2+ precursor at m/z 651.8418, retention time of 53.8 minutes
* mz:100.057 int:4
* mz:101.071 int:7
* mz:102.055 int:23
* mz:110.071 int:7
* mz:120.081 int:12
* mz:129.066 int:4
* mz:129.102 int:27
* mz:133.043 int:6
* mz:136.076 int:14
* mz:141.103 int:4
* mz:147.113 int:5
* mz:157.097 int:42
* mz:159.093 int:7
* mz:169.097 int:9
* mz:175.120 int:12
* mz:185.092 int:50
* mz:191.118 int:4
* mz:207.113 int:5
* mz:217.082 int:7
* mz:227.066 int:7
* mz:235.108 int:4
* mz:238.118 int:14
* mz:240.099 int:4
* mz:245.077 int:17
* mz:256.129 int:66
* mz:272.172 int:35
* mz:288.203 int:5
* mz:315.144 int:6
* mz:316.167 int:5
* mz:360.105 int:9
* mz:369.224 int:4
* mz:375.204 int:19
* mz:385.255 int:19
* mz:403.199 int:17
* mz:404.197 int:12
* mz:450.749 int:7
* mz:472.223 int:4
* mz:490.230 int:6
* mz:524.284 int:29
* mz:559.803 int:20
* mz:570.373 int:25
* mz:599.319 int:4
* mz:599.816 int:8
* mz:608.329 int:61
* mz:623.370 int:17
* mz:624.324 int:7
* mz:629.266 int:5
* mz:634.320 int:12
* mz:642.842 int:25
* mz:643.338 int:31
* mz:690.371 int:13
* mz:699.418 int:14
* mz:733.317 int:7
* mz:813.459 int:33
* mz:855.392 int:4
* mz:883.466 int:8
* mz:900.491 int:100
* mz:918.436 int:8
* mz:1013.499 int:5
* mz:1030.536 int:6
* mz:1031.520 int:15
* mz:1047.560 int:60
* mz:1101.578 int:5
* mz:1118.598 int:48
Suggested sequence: SPAFSNEGKLPR
How sure: very high, 99%
Mods: none | Mass error: -2.9 ppm | Intensity explained: 80% | Bonds covered: 10 of 11 | Neutral mass: 1301.669 Da | Specificity: one end was not made by the enzyme
Labelled peaks:
* mz:100.057 int:4 [?]
* mz:101.071 int:7 [?]
* mz:102.055 int:23 [E immonium]
* mz:110.071 int:7 [?]
* mz:120.081 int:12 [F immonium]
* mz:129.066 int:4 [?]
* mz:129.102 int:27 [?]
* mz:133.043 int:6 [?]
* mz:136.076 int:14 [?]
* mz:141.103 int:4 [internal PA-CO]
* mz:147.113 int:5 [?]
* mz:157.097 int:42 [a2]
* mz:159.093 int:7 [?]
* mz:169.097 int:9 [internal PA]
* mz:175.120 int:12 [y1]
* mz:185.092 int:50 [b2]
* mz:191.118 int:4 [?]
* mz:207.113 int:5 [internal FS-CO]
* mz:217.082 int:7 [?]
* mz:227.066 int:7 [?]
* mz:235.108 int:4 [internal FS]
* mz:238.118 int:14 [b3-H2O]
* mz:240.099 int:4 [?]
* mz:245.077 int:17 [?]
* mz:256.129 int:66 [b3]
* mz:272.172 int:35 [y2]
* mz:288.203 int:5 [?]
* mz:315.144 int:6 [?]
* mz:316.167 int:5 [internal PAF]
* mz:360.105 int:9 [?]
* mz:369.224 int:4 [?]
* mz:375.204 int:19 [a4]
* mz:385.255 int:19 [y3]
* mz:403.199 int:17 [b4]
* mz:404.197 int:12 [?]
* mz:450.749 int:7 [y8++]
* mz:472.223 int:4 [b5-H2O]
* mz:490.230 int:6 [b5]
* mz:524.284 int:29 [y9++]
* mz:559.803 int:20 [y10++]
* mz:570.373 int:25 [y5]
* mz:599.319 int:4 [y11-H2O++]
* mz:599.816 int:8 [y11-NH3++]
* mz:608.329 int:61 [y11++]
* mz:623.370 int:17 [?]
* mz:624.324 int:7 [?]
* mz:629.266 int:5 [?]
* mz:634.320 int:12 [?]
* mz:642.842 int:25 [precursor-H2O++]
* mz:643.338 int:31 [precursor-NH3++]
* mz:690.371 int:13 [?]
* mz:699.418 int:14 [y6]
* mz:733.317 int:7 [b7]
* mz:813.459 int:33 [y7]
* mz:855.392 int:4 [?]
* mz:883.466 int:8 [y8-NH3]
* mz:900.491 int:100 [y8]
* mz:918.436 int:8 [b9]
* mz:1013.499 int:5 [b10-H2O]
* mz:1030.536 int:6 [y9-NH3]
* mz:1031.520 int:15 [b10]
* mz:1047.560 int:60 [y9]
* mz:1101.578 int:5 [y10-NH3]
* mz:1118.598 int:48 [y10]

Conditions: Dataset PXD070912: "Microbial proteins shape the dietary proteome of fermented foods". Sample conditions: material: tempeh; extract: SDS lysate, S-Trap tryptic peptides. The peptides come from proteins digested with trypsin. Fragment spectra were generated by HCD and measured on Orbitrap Exploris 480.